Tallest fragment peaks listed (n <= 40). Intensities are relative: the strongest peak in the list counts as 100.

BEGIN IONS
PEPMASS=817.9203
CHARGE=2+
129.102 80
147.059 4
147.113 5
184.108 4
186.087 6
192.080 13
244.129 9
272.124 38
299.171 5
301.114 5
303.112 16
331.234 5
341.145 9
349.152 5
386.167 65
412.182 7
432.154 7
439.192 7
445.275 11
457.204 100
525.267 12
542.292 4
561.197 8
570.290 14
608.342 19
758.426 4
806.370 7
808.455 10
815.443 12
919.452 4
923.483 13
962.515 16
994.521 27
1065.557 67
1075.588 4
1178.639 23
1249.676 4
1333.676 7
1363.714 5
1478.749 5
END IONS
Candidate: [Carbamidomethyl]-VDNAIAADTVYNAIK
Est. probability: 85%
Lower-ranked matches: none of these, 15%
Molecular formula: C71H115N19O25
Explained intensity: 80%
Cleavages seen: 12 of 14
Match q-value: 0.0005
From protein: NADP-dependent oxidoreductase domain-containing protein (BJF96_g1088, A0A2J8CTC6)
Residues: 25-39
Order taken from the database: T9-V10, A13-I14
Ions assigned: 129.102 (a1) | 147.113 (y1) | 186.087 (NA internal) | 244.129 (a2) | 272.124 (b2) | 299.171 (NAI internal) | 301.114 (DNA internal) | 331.234 (y3) | 349.152 (YNA internal) | 386.167 (b3) | 439.192 (b4-H2O) | 445.275 (y4) | 457.204 (b4) | 542.292 (a5) | 570.290 (b5) | 608.342 (y5) | 808.455 (y7) | 923.483 (y8) | 994.521 (y9) | 1065.557 (y10) | 1178.639 (y11) | 1249.676 (y12) | 1363.714 (y13) | 1478.749 (y14)

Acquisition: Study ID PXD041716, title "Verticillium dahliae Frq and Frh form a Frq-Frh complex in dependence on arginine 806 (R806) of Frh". Sample organism: Verticillium dahliae JR2. Experimental condition: strain: JR2; material: mycelium; medium: simulated xylem medium; time: 2 days; extract: GFP pull-down eluate. Proteolytic enzyme: trypsin. Run on Q Exactive HF. Fragment peaks have been charge-reduced to 1+ wherever their charge could be determined.